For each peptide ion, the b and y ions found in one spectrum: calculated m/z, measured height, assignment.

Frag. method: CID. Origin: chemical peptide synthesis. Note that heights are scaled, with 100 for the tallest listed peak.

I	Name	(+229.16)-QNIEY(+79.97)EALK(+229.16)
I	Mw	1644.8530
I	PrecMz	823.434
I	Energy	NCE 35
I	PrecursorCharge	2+
m/z	Height	ion
376.276	100	y1
1270.592	91	b8
560.397	67	y3
714.398	62	b4
1086.471	58	b6
472.272	57	b2
585.356	55	b3
1288.639	55	y8
932.469	52	y5
1157.508	50	b7
1174.596	42	y7
358.229	40	b1
489.360	38	y2
689.440	24	y4
957.428	24	b5
1061.512	24	y6

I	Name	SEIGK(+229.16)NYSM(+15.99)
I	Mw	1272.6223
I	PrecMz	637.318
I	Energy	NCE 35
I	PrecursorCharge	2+
m/z	Height	ion
530.192	100	y4
529.281	85	y7^2
1021.552	51	b7
944.471	36	y6
744.445	32	b5
253.085	29	y2
858.488	23	b6
1108.584	22	b8
472.739	16	y6^2
416.149	15	y3
511.279	15	b7^2
554.795	12	b8^2
217.082	10	b2
887.449	8	y5
330.166	4	b3
1057.555	4	y7
593.802	3	y8^2
387.187	2	b4
429.748	2	b6^2
444.228	1	y5^2

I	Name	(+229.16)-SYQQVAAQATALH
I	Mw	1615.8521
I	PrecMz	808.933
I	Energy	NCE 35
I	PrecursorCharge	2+
m/z	Height	ion
1461.790	100	b12
977.525	66	b7
906.488	43	b6
1348.706	37	b11
1105.584	35	b8
1176.621	30	b9
835.451	29	b5
1277.669	25	b10
269.161	11	y2
711.378	11	y7
441.246	10	y4
340.198	9	y3
480.266	9	b2
512.283	9	y5
782.416	7	y8
640.341	4	y6
608.324	3	b3
650.836	2	y12^2
736.383	2	b4